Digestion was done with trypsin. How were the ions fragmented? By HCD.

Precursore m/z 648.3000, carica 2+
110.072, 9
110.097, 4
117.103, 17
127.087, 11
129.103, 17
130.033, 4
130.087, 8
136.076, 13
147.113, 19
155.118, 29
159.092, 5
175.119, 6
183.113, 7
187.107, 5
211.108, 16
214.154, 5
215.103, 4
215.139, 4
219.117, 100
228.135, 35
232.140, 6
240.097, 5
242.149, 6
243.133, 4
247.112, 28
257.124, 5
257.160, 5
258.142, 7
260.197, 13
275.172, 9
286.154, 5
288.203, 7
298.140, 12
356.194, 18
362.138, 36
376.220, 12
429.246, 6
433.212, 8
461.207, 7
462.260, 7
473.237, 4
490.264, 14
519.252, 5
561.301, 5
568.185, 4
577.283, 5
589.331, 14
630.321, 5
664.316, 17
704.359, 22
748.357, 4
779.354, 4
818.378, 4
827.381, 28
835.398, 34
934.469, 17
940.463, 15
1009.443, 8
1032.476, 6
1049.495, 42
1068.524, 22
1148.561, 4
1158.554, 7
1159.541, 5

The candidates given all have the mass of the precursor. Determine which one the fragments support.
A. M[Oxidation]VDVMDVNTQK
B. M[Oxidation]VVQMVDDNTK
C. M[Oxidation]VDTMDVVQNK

The answer is M[Oxidation]VDVMDVNTQK, option A. The counts of b and y ions that match are 13 for A, 5 for B and 6 for C.

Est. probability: 90%
Fragment assignments: 129.10 y1-H2O, 130.09 y1-NH3, 147.11 y1, 183.11 b2-CH4SO, 187.11 internal-VD-CO, 215.10 internal-VD, 219.12 a2, 247.11 b2, 257.16 y2-H2O, 258.14 y2-NH3, 275.17 y2, 298.14 b3-CH4SO, 362.14 b3, 376.22 y3, 433.21 a4, 461.21 b4, 473.24 y4-NH3, 490.26 y4, 589.33 y5, 704.36 y6, 818.38 y7-NH3, 835.40 y7, 934.47 y8, 1032.48 y9-NH3, 1049.50 y9, 1148.56 y10